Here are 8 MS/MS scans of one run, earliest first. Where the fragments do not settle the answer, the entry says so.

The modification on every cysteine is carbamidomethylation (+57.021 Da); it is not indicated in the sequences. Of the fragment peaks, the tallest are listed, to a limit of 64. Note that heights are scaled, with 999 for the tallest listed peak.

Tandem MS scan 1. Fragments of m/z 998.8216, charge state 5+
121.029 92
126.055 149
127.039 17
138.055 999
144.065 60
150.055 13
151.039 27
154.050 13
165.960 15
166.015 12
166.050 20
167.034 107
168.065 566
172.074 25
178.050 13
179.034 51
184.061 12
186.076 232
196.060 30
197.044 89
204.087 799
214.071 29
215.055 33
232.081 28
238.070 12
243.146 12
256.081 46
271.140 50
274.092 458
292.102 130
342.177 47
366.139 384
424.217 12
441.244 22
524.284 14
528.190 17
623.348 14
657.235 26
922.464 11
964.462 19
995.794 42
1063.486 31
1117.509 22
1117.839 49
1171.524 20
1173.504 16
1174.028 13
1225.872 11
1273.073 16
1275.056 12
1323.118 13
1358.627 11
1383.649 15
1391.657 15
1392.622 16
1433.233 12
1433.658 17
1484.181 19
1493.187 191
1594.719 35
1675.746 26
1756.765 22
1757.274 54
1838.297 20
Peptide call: GNVAVTVSGHTCQHWSAQTPHTHNR, glycosylated (about 2206 Da of glycan, composition uncertain), taking the precursor as the M+2 isotope peak
Conf.: 0.90
Ions assigned: y20^2 (1171.524); b2 (172.074); b3 (271.140); b4 (342.177); b5 (441.244); b10 (922.464); b5-NH3 (424.217); b6-H2O (524.284); b7-H2O (623.348); a3 (243.146); oxonium HexNAc fragment (138.055); oxonium HexNAc fragment (144.065); oxonium HexNAc-2H2O (168.065); oxonium HexNAc-H2O (186.076); oxonium HexNAc (204.087); oxonium NeuAc-H2O (274.092); oxonium NeuAc (292.102); oxonium HexHexNAc (366.139); oxonium Hex2HexNAc (528.190); oxonium HexHexNAcNeuAc (657.235); Y1^3 (995.794); Y2^3 (1063.486); Y3^3 (1117.509); Y0^2 (1391.657); Y1^2 (1493.187); Y2^2 (1594.719); Y3^2 (1675.746); Y4^2 (1756.765); Y3^3 13C (1117.839); Y4^2 13C (1757.274)

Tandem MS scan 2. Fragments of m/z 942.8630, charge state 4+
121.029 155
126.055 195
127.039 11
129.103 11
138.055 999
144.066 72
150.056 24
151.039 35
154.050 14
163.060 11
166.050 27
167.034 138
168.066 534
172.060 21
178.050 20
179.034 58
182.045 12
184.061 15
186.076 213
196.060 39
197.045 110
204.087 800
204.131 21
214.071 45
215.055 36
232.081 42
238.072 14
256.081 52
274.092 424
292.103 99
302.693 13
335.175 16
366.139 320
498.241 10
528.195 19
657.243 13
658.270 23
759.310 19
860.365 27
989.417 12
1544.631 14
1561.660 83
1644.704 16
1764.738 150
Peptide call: ISEEN[+2204.7724]ETTCYMGK via the M+2 peak
Conf.: 0.90
Ions assigned: y2 (204.131); y3 (335.175); y4 (498.241); y5 (658.270); y6 (759.310); y7 (860.365); y8 (989.417); y1-H2O (129.103); oxonium HexNAc fragment (138.055); oxonium HexNAc fragment (144.066); oxonium HexNAc-2H2O (168.066); oxonium HexNAc-H2O (186.076); oxonium HexNAc (204.087); oxonium NeuAc-H2O (274.092); oxonium NeuAc (292.103); oxonium HexHexNAc (366.139); oxonium Hex2HexNAc (528.195); oxonium HexHexNAcNeuAc (657.243); Y0 (1561.660); Y1 (1764.738)

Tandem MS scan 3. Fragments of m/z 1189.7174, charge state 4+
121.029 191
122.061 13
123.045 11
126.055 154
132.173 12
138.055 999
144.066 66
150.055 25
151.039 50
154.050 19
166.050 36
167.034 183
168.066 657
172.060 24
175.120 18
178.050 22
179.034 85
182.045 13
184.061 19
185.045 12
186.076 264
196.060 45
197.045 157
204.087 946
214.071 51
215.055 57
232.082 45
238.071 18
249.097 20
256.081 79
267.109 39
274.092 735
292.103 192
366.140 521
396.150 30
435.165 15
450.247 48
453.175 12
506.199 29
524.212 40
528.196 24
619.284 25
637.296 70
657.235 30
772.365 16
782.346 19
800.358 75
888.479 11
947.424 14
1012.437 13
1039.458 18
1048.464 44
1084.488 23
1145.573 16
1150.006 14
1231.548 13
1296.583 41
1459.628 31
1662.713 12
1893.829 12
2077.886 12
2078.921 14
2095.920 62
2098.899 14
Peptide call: EHEGAIYPDN[+2861.0001]TTDFQR via the M+2 peak
Conf.: 0.90
Ions assigned: y1 (175.120); y3 (450.247); b2 (267.109); b3 (396.150); b4 (453.175); b5 (524.212); b6 (637.296); b7 (800.358); b9 (1012.437); b2-H2O (249.097); b4-H2O (435.165); b5-H2O (506.199); b6-H2O (619.284); b7-H2O (782.346); a7 (772.365); oxonium HexNAc fragment (138.055); oxonium HexNAc fragment (144.066); oxonium HexNAc-2H2O (168.066); oxonium HexNAc-H2O (186.076); oxonium HexNAc (204.087); oxonium NeuAc-H2O (274.092); oxonium NeuAc (292.103); oxonium HexHexNAc (366.140); oxonium Hex2HexNAc (528.196); oxonium HexHexNAcNeuAc (657.235); Y1^2 (1048.464); Y2^2 (1150.006); Y1 (2095.920)

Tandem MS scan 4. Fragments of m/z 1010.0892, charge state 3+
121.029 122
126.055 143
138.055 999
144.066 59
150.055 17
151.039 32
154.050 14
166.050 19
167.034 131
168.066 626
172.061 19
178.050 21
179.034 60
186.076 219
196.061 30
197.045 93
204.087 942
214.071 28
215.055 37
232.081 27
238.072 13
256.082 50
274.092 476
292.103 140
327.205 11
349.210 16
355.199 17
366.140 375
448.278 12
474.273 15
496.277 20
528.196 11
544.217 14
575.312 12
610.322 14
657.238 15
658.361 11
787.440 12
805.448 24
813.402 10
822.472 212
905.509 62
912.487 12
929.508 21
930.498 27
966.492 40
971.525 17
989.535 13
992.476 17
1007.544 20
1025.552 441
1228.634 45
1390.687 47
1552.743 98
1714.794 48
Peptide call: VLN[+2204.7724]FTTK via the M+1 peak
Conf.: 0.90
Ions assigned: y3 (349.210); y4 (496.277); y5 (610.322); b3 (327.205); b4 (474.273); b6-H2O (658.361); oxonium HexNAc fragment (138.055); oxonium HexNAc fragment (144.066); oxonium HexNAc-2H2O (168.066); oxonium HexNAc-H2O (186.076); oxonium HexNAc (204.087); oxonium NeuAc-H2O (274.092); oxonium NeuAc (292.103); oxonium HexHexNAc (366.140); oxonium Hex2HexNAc (528.196); oxonium HexHexNAcNeuAc (657.238); Y0 (822.472); Y1 (1025.552); Y2 (1228.634); Y3 (1390.687); Y4 (1552.743); Y5 (1714.794)

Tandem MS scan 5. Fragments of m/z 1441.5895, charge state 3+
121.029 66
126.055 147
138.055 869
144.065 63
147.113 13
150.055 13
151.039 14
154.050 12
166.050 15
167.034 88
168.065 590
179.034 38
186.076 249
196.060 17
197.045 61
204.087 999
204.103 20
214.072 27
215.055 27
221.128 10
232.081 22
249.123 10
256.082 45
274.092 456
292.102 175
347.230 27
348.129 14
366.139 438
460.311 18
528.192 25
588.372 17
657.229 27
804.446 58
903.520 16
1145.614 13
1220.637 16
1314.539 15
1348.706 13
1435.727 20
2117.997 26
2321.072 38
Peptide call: TFSSMTCASGAN[+2204.7724]VSEQLSLK
Conf.: 0.90
Ions assigned: y1 (147.113); y3 (347.230); y4 (460.311); y5 (588.372); y7 (804.446); y8 (903.520); y11 (1145.614); b2 (249.123); b13 (1314.539); a2 (221.128); oxonium HexNAc fragment (138.055); oxonium HexNAc fragment (144.065); oxonium HexNAc-2H2O (168.065); oxonium HexNAc-H2O (186.076); oxonium HexNAc (204.087); oxonium NeuAc-H2O (274.092); oxonium NeuAc (292.102); oxonium HexHexNAc (366.139); oxonium Hex2HexNAc (528.192); oxonium HexHexNAcNeuAc (657.229); Y0 (2117.997); Y1 (2321.072)

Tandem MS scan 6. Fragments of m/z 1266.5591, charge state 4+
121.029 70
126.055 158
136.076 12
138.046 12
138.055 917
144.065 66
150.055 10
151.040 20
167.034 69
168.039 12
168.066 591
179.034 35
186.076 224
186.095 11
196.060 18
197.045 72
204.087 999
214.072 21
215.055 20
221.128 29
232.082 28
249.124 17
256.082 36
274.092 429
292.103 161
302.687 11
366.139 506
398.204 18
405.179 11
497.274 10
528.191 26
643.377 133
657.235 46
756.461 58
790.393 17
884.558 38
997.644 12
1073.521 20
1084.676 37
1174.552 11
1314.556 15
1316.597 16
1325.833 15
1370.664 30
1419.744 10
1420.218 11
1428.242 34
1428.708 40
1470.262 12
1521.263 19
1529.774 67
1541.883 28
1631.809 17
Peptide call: no peptide assigned

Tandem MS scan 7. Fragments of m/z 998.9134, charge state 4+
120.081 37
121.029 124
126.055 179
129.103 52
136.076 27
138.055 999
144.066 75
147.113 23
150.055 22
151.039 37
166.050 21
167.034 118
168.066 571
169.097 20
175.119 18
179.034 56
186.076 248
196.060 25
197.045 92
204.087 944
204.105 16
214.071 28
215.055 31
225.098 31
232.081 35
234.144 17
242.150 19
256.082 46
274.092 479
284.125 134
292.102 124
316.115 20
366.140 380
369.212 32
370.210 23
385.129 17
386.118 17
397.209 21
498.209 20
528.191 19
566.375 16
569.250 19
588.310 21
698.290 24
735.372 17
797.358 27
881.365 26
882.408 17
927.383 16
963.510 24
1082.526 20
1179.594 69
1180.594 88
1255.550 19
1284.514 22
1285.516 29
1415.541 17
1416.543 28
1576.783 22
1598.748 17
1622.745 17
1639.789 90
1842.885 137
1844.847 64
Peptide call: AGLQAFFQVQECNK plus an N-glycan near 2353 Da; its composition is open
Conf.: 0.90
Ions assigned: y1 (147.113); b3 (242.150); b4 (370.210); b6 (588.310); b7 (735.372); y1-H2O (129.103); oxonium HexNAc fragment (138.055); oxonium HexNAc fragment (144.066); oxonium HexNAc-2H2O (168.066); oxonium HexNAc-H2O (186.076); oxonium HexNAc (204.087); oxonium HexHexNAc (366.140); oxonium Hex2HexNAc (528.191); Y0 (1639.789); Y1 (1842.885); imm(F) (120.081)

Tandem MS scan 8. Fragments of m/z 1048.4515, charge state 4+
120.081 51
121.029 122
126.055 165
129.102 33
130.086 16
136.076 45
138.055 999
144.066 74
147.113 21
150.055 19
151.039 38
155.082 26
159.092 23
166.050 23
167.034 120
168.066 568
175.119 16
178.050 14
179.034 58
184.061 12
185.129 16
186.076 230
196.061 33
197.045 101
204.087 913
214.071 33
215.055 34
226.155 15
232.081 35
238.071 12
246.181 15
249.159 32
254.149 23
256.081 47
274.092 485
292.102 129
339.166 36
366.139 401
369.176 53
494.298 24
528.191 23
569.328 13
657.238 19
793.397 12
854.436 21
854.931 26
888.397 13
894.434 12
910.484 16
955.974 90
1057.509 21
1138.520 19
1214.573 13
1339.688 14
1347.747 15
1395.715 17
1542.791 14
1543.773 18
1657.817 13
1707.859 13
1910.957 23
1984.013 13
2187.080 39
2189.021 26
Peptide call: IYPGVDFGGEELN[+2204.7724]VTFVK via the M+2 peak
Conf.: 0.90
Ions assigned: y1 (147.113); y2 (246.181); y4 (494.298); y12 (1339.688); y16 (1707.859); y16^2 (854.436); y1-H2O (129.102); y1-NH3 (130.086); a2 (249.159); oxonium HexNAc fragment (138.055); oxonium HexNAc fragment (144.066); oxonium HexNAc-2H2O (168.066); oxonium HexNAc-H2O (186.076); oxonium HexNAc (204.087); oxonium NeuAc-H2O (274.092); oxonium NeuAc (292.102); oxonium HexHexNAc (366.139); oxonium Hex2HexNAc (528.191); oxonium HexHexNAcNeuAc (657.238); Y0 (1984.013); Y1 (2187.080); PG internal (155.082); PGV internal (254.149); PGVD internal (369.176); imm(F) (120.081); imm(Y) (136.076); y16^2 13C (854.931)

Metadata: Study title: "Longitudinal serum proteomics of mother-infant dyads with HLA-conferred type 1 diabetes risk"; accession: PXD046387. The sample originates from Homo sapiens. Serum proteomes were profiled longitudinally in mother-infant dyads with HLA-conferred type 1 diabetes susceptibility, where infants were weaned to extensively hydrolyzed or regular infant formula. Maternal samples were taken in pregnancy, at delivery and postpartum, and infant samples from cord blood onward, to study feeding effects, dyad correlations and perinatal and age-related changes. Experimental condition: material: serum; clinical group: HLA-conferred type 1 diabetes risk; time: time of delivery. Digestion of the proteins employed trypsin. Measured on Q Exactive HF (HCD).